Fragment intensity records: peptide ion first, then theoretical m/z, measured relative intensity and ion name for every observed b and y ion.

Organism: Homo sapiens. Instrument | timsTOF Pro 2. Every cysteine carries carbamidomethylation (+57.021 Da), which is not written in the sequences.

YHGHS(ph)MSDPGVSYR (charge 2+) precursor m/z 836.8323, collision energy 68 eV
301.130 = 0.23 = b2,
338.182 = 0.13 = y2,
358.151 = 0.20 = b3,
425.214 = 0.23 = y3,
495.210 = 0.16 = b4,
524.283 = 0.15 = y4,
581.304 = 0.15 = y5,
678.357 = 1.00 = y6,
793.249 = 0.11 = b6,
793.384 = 0.35 = y7,
880.281 = 0.12 = b7,
880.416 = 0.12 = y8,
995.308 = 0.11 = b8,
1011.456 = 0.09 = y9,
1092.360 = 0.12 = b9,
1315.514 = 0.12 = y11,
1372.535 = 0.10 = y12

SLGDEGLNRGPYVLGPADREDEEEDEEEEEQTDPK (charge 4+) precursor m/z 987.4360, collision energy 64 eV
244.166 = 0.91 = y2,
471.736 = 0.64 = b9 2+,
502.214 = 0.10 = b5,
588.299 = 0.57 = y5,
617.260 = 0.63 = y10 2+,
674.773 = 1.00 = y11 2+,
679.839 = 0.46 = b13 2+,
717.341 = 0.60 = y6,
736.381 = 0.82 = b14 2+,
846.384 = 0.10 = y7,
942.464 = 0.64 = b9,
975.427 = 0.67 = y8,
1068.422 = 0.43 = y17 2+,
1104.469 = 0.36 = y9,
1161.454 = 0.55 = y19 2+,
1209.981 = 0.75 = y20 2+,
1233.512 = 0.31 = y10,
1235.578 = 0.56 = b23 2+,
1259.601 = 0.27 = b12,
1295.033 = 0.69 = y22 2+,
1486.655 = 0.24 = b27 2+

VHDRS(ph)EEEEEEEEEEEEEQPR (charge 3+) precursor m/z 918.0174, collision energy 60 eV
175.119 = 0.27 = y1,
237.135 = 0.49 = b2,
272.172 = 0.98 = y2,
338.134 = 0.32 = b5 2+,
352.162 = 0.12 = b3,
400.230 = 0.57 = y3,
402.655 = 0.36 = b6 2+,
458.704 = 0.32 = y7 2+,
467.177 = 0.60 = b7 2+,
508.263 = 0.31 = b4,
529.273 = 0.51 = y4,
531.698 = 0.76 = b8 2+,
587.747 = 0.44 = y9 2+,
596.219 = 0.21 = b9 2+,
652.268 = 0.23 = y10 2+,
658.315 = 1.00 = y5,
660.741 = 0.63 = b10 2+,
675.261 = 0.20 = b5,
716.789 = 0.22 = y11 2+,
725.262 = 0.69 = b11 2+,
787.358 = 0.79 = y6,
789.783 = 0.53 = b12 2+,
804.304 = 0.04 = b6,
854.305 = 0.30 = b13 2+,
910.353 = 0.20 = y14 2+,
916.401 = 0.58 = y7,
918.826 = 0.30 = b14 2+,
933.346 = 0.36 = b7,
983.347 = 0.26 = b15 2+,
1045.443 = 0.92 = y8,
1047.868 = 0.29 = b16 2+,
1062.389 = 0.18 = b8,
1174.486 = 0.35 = y9,
1176.911 = 0.35 = b18 2+,
1191.431 = 0.09 = b9,
1240.940 = 0.26 = b19 2+,
1258.459 = 0.10 = y19 2+,
1303.528 = 0.23 = y10,
1320.474 = 0.17 = b10,
1432.571 = 0.12 = y11,
1449.517 = 0.10 = b11,
1561.614 = 0.21 = y12,
1578.559 = 0.08 = b12,
1690.656 = 0.19 = y13,
1819.699 = 0.18 = y14,
1836.644 = 0.26 = b14